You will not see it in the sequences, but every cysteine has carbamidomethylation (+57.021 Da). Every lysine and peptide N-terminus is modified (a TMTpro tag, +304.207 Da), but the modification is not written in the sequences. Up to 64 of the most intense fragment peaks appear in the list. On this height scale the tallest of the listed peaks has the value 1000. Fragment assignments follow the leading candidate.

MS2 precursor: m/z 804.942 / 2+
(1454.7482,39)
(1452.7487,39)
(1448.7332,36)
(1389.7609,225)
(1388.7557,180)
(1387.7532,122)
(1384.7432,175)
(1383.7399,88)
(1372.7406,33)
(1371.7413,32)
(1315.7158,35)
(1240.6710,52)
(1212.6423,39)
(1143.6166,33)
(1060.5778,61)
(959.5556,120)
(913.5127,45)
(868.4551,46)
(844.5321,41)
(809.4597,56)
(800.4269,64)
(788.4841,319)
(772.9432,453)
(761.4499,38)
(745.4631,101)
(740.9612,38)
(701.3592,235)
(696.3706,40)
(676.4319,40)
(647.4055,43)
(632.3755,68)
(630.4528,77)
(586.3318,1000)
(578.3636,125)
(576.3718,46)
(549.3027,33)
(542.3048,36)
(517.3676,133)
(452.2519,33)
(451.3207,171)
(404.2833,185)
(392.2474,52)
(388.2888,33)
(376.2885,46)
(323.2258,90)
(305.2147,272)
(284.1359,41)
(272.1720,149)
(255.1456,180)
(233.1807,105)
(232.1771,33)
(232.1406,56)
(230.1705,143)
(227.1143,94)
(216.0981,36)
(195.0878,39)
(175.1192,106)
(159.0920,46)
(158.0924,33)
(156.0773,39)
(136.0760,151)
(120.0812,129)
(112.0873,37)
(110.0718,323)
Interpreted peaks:
175.1192 → y1
272.1720 → y2
586.3318 → y5
701.3592 → y6
800.4269 → y7
913.5127 → y8
1060.5778 → y9
549.3027 → b2
696.3706 → b3
809.4597 → b4
158.0924 → y1-NH3
255.1456 → y2-NH3
1143.6166 → y10-CH4SO
632.3755 → b3-CH4SO
745.4631 → b4-CH4SO
844.5321 → b5-CH4SO
959.5556 → b6-CH4SO
772.9432 → p-CH4SO²⁺
112.0873 → Imm-R-NH3
120.0812 → Imm-F
305.2147 → whole tag
Top hit: PM(+15.99)FIVN(+0.98)TNVPR
Estimated probability: 0.98
Modifications: oxidation on M2 and deamidation on N6; Calculated mass: 1607.8666 Da; Explained intensity: 46%; From protein: Macrophage migration inhibitory factor (MIF, P14174); Position in protein: 2-12; Taxon: Homo sapiens; Neutral mass: 1607.869 Da; Residues whose order the peaks leave open: P1-M2, T7-V9

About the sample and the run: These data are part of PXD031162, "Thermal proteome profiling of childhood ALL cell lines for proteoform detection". The material is from Homo sapiens. Recorded for this sample: material: cells; health: childhood B cell precursor acute lymphoblastic leukemia; extract: soluble protein after heat treatment; fraction: 55. The protein sample was treated with trypsin for digestion. These are HCD spectra acquired on Q Exactive HF.